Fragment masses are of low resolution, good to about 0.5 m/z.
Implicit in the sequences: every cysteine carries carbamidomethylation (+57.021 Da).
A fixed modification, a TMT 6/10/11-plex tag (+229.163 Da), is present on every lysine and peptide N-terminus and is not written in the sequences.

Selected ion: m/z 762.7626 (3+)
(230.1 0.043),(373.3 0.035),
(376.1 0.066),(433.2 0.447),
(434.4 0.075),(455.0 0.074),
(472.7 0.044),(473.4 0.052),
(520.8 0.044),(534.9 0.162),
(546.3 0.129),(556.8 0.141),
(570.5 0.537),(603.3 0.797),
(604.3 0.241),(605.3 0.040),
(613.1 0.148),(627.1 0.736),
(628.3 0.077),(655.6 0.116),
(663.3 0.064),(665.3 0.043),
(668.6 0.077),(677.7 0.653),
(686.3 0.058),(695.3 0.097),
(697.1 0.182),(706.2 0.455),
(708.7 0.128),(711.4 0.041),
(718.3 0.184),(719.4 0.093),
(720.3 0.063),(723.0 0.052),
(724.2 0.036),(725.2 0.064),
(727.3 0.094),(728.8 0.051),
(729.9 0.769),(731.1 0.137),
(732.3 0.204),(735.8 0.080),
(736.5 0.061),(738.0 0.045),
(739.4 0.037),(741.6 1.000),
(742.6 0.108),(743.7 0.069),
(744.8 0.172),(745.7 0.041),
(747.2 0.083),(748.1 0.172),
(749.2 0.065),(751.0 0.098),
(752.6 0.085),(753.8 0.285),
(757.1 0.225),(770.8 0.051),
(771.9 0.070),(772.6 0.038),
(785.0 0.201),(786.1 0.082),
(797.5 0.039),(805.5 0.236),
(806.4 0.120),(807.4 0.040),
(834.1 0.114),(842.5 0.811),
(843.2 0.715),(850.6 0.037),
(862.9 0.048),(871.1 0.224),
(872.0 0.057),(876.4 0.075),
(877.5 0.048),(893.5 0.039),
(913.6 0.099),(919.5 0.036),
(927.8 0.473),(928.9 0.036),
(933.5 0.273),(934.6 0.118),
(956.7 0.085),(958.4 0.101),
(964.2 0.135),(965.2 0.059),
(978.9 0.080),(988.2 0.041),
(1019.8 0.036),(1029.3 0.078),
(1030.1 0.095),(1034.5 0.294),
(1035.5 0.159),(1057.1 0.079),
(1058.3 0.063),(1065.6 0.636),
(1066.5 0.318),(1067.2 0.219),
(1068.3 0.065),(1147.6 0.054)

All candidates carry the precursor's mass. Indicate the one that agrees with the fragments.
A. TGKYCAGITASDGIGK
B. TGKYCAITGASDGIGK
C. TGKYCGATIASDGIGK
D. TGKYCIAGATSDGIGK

TGKYCAITGASDGIGK, option B.

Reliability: high, 99%
Peak labels: 433.2 -> y2+, 434.4 -> y2+ isotope, 534.9 -> b5++, 546.3 -> y3+, 570.5 -> b6++, 603.3 -> y4+, 604.3 -> y4+ isotope, 627.1 -> b7++, 677.7 -> b8++, 706.2 -> b9++, 718.3 -> y5+, 719.4 -> y5+ isotope, 732.3 -> b10-H2O++, 741.6 -> b10++, 757.1 -> parent-H2O+++, 785.0 -> b11++, 805.5 -> y6+, 806.4 -> y6+ isotope, 842.5 -> b12++, 871.1 -> b13++, 876.4 -> y7+, 877.5 -> y7+ isotope, 927.8 -> b14++, 933.5 -> y8+, 934.6 -> y8+ isotope, 1034.5 -> y9+, 1035.5 -> y9+ isotope, 1147.6 -> y10+